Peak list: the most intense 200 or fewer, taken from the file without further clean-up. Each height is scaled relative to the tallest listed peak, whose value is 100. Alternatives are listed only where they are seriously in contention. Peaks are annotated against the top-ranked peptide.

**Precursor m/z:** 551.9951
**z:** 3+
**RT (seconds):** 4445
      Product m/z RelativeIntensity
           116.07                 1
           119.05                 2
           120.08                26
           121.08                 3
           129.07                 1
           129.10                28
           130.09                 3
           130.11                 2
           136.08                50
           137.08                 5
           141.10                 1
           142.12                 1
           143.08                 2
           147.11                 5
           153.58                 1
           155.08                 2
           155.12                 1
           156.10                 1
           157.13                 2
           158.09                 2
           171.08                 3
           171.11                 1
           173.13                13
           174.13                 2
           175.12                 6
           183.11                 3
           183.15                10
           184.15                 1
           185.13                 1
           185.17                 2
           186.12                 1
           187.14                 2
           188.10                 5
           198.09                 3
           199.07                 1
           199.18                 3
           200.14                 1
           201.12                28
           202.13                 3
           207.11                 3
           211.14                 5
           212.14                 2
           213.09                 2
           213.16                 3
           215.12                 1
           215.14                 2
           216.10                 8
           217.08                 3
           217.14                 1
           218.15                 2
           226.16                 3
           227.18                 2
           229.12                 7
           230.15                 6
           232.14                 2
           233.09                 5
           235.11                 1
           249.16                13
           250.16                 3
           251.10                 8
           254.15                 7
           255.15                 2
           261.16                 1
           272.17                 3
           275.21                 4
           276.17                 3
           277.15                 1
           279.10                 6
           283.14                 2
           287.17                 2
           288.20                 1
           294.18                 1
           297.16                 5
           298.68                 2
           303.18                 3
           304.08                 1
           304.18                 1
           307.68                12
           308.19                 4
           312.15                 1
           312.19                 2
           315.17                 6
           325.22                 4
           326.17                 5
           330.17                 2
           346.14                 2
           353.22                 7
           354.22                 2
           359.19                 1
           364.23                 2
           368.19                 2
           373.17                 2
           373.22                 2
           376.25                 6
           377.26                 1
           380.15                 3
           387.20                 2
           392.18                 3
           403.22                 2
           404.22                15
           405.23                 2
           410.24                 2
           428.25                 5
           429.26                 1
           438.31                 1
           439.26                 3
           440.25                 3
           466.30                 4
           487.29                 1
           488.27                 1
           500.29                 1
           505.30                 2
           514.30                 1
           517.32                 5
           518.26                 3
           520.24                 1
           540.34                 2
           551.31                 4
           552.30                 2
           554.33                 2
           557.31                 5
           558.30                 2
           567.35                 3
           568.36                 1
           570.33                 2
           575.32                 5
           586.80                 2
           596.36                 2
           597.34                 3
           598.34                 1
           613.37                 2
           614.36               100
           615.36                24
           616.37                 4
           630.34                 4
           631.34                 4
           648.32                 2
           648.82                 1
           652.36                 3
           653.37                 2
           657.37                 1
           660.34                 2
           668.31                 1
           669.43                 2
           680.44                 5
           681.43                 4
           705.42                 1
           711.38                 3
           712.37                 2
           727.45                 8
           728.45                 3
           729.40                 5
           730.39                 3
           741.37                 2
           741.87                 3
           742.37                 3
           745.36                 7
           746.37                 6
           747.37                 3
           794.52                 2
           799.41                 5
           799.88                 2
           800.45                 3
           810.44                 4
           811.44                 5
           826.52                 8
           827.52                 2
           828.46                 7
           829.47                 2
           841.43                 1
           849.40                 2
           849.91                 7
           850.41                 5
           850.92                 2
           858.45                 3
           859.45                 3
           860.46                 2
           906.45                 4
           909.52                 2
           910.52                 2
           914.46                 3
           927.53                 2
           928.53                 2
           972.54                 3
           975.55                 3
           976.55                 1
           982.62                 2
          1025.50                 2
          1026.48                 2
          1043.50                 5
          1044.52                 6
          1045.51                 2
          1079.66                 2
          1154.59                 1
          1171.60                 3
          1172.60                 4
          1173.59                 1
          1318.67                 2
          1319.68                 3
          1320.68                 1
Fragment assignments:
175.12  y1
232.14  y2
303.18  y3
404.22  y4
614.36  y6
307.68  y6++
727.45  y7
364.23  y7++
826.52  y8
1079.66  y11
540.34  y11++
216.10  b2
315.17  b3
428.25  b4
575.32  b5
729.40  b7
828.46  b8
927.53  b9
158.09  y1-NH3
215.12  y2-NH3
387.20  y4-NH3
500.29  y5-NH3
596.36  y6-H2O
597.34  y6-NH3
298.68  y6-H2O++
198.09  b2-H2O
199.07  b2-NH3
297.16  b3-H2O
410.24  b4-H2O
557.31  b5-H2O
711.38  b7-H2O
712.37  b7-NH3
811.44  b8-NH3
909.52  b9-H2O
188.10  a2
287.17  a3
129.07  int. AG
155.08  int. PG
173.13  int. TV-CO
183.11  int. TV-H2O
183.15  int. IP-CO
185.17  int. VL-CO
187.14  int. IT-CO
201.12  int. TV
211.14  int. IP
213.16  int. VL
215.14  int. IT
254.15  int. PGV
261.16  int. LF
294.18  int. PIT-H2O
312.19  int. PIT
353.22  int. PGVV
440.25  int. PITAG
466.30  int. PGVVI
120.08  imm. F
121.08  imm. F 13C
174.13  int. TV-CO 13C
184.15  int. IP-CO 13C
202.13  int. TV 13C
304.18  y3 13C
308.19  y6++ 13C
354.22  int. PGVV 13C
405.23  y4 13C
429.26  b4 13C
598.34  y6-NH3 13C
615.36  y6 13C
616.37  y6 13C2
728.45  y7 13C
827.52  y8 13C
829.47  b8 13C
928.53  b9 13C
Proposed sequence: NTVLFPGVVIPITAGR
Confidence: very strong, 99%
Chemical formula: C77H128N20O20; Calculated mass: 1652.9614 Da; Mass error: +1.3 ppm; Bond coverage: 12 of 15; Residues the ladder does not order: N1-T2, P6-G7, P11-I12
Another precursor seems to contribute: IYDLTDYFKEDFFETKK/4 at m/z 551.27, with y1 147.11, y2 275.21, b2 277.15, y3 376.25, b3 392.18, y4 505.30, y5 652.36, y7 914.46, y8 1043.50, y9 1171.60, y10 1318.67

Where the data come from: Species of origin: Maribacter sp. MAR_2009_72. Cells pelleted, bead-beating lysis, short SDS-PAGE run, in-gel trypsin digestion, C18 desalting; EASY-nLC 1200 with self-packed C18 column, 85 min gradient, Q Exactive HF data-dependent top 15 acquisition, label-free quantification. Recorded for this sample: strain: MAR_2009_72 (DSM 29384); material: cells; medium: HaHa_100V with 0.3 g/L casamino acids; treatment: galactose; dose: 2 g/L; time: harvest at OD600 0.25. Proteins were proteolysed with trypsin. MS instrument: Q Exactive HF | fragmentation: HCD.